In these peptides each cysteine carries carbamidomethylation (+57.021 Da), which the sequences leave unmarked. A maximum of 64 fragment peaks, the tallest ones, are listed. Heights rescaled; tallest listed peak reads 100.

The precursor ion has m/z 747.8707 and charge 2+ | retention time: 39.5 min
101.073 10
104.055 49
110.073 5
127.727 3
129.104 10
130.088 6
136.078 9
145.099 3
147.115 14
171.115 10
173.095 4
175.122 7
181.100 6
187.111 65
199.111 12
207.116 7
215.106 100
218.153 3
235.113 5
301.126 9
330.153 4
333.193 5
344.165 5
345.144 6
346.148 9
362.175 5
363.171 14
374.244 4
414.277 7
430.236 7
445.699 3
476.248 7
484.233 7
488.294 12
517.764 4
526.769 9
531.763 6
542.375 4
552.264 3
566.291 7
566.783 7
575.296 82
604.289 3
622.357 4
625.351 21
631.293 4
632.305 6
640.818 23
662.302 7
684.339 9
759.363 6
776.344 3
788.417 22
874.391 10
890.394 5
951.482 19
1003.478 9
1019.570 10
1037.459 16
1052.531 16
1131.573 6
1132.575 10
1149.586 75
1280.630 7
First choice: DVMPTYYHNNLK
Reliability: 0.99
Modified residues: none | Formula: C67H99N17O20S | Precursor error: +19.8 ppm | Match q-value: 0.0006 | Source protein: Uncharacterized protein (CNY62_02905, A0A291BW23) | Position in protein: 860-871 | Taxon: Brochothrix thermosphacta | Neutral mass: 1493.727 Da
Identified fragments:
y1	147.115
y3	374.244
y4	488.294
y5	625.351
y6	788.417
y7	951.482
y7(2+)	476.248
y8	1052.531
y8(2+)	526.769
y9	1149.586
y9(2+)	575.296
y10	1280.630
y10(2+)	640.818
b2	215.106
b3	346.148
y1-H2O	129.104
y1-NH3	130.088
y8-H2O(2+)	517.764
y9-H2O	1131.573
y9-H2O(2+)	566.291
y9-NH3(2+)	566.783
y10-NH3(2+)	632.305
a2	187.111
int(PT-CO)	171.115
int(PT-H2O)	181.100
int(PT)	199.111
int(MPT)	330.153
int(PTY-H2O)	344.165
int(PTY)	362.175
int(PTYYH)	662.302
int(PTYYHN)	776.344
imm. M	104.055
imm. H	110.073
imm. Y	136.078
Probable co-eluting peptide: ATDGLYDQFGHDR (2+, m/z 747.84): b2 173.095, y1 175.122, b4 345.144, y4 484.233, y6 759.363, y7 874.391, y8 1037.459

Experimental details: Sample conditions: material: bacterial cells; medium: meat simulation medium; time: exponential growth phase. Enzymatic digestion was performed using trypsin. Spectra were recorded on Q Exactive HF-X using HCD fragmentation.